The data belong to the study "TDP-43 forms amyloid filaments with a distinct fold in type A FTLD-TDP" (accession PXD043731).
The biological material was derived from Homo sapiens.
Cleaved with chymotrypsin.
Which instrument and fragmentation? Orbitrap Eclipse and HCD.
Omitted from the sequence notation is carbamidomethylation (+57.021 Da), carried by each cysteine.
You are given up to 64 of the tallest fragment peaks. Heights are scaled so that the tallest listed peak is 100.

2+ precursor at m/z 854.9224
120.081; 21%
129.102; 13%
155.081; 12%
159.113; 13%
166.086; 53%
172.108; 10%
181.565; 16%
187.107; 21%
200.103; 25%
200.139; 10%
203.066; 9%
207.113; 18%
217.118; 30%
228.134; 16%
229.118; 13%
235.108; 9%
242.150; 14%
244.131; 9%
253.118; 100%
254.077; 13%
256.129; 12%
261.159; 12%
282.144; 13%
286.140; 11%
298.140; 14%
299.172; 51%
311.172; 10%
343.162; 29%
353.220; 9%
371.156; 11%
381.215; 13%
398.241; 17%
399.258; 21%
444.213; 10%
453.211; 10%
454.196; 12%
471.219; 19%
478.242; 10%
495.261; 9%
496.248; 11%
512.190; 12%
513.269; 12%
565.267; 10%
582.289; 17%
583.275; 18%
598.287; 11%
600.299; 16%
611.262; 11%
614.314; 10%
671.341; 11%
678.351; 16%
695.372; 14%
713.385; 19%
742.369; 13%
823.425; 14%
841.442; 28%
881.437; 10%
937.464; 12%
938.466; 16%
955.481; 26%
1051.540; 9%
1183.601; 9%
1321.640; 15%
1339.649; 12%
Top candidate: QAVVDSLQGGLDSSVSF
Reliability: high
Mods: none
Elemental formula: C73H117N19O28
Theoretical neutral mass: 1707.8315 Da
Mass error: -0.8 ppm
Bonds covered: 11 of 16
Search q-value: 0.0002
Organism: Homo sapiens
Residues the ladder does not order: Q1-A2, L11-D12, S13-V15
Annotation: y1 = 166.09; y2 = 253.12; b2 = 200.10; b3 = 299.17; b4 = 398.24; b5 = 513.27; b6 = 600.30; b7 = 713.39; b8 = 841.44; b10 = 955.48; b12 = 1183.60; y2-18 = 235.11; b3-17 = 282.14; b4-17 = 381.22; b5-18 = 495.26; b6-18 = 582.29; b6-17 = 583.28; b7-18 = 695.37; b8-18 = 823.43; b9-17 = 881.44; b10-18 = 937.46; b10-17 = 938.47; b11-17 = 1051.54; b14-18 = 1339.65; a2 = 172.11; int. SV-28 = 159.11; int. SV = 187.11; int. DS = 203.07; int. GGL = 228.13; int. LD = 229.12; int. LQ = 242.15; int. GLD = 286.14; int. GGLD = 343.16; Imm-F = 120.08